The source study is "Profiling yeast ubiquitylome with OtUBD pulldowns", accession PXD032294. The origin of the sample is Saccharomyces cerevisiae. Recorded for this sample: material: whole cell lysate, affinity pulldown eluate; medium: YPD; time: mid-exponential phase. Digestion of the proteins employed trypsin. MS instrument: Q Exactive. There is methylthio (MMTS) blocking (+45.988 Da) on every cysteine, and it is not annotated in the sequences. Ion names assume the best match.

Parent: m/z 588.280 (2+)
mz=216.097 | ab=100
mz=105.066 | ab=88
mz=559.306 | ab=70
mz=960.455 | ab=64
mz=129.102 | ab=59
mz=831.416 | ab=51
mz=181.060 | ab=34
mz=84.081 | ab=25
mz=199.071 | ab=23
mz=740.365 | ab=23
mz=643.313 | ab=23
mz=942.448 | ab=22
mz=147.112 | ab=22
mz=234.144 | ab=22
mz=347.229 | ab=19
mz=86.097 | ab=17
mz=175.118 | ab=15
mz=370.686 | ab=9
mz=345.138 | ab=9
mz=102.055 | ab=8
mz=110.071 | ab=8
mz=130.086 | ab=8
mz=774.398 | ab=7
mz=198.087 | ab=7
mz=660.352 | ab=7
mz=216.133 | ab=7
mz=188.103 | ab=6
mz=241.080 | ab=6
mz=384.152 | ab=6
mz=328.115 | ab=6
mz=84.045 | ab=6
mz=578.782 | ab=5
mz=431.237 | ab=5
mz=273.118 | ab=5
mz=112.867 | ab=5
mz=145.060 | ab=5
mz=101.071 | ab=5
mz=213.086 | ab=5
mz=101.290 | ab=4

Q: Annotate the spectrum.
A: 84.045 (immonium E-H2O), 84.081 (immonium K-NH3), 86.097 (immonium L/I), 101.071 (immonium Q), 102.055 (immonium E), 129.102 (y1-H2O), 130.086 (y1-NH3), 147.112 (y1), 188.103 (a2), 198.087 (b2-H2O), 199.071 (b2-NH3), 213.086 (int(PD)), 216.097 (b2), 216.133 (y2-H2O), 234.144 (y2), 273.118 (int(GNT)), 328.115 (b3-NH3), 345.138 (b3), 347.229 (y3), 384.152 (b4-H2O), 559.306 (y5), 660.352 (y6), 774.398 (y7), 831.416 (y8), 942.448 (y9-H2O), 960.455 (y9)

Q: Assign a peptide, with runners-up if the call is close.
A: SQEGNTPDLSK
Match probability: 0.99
Could also be: n/a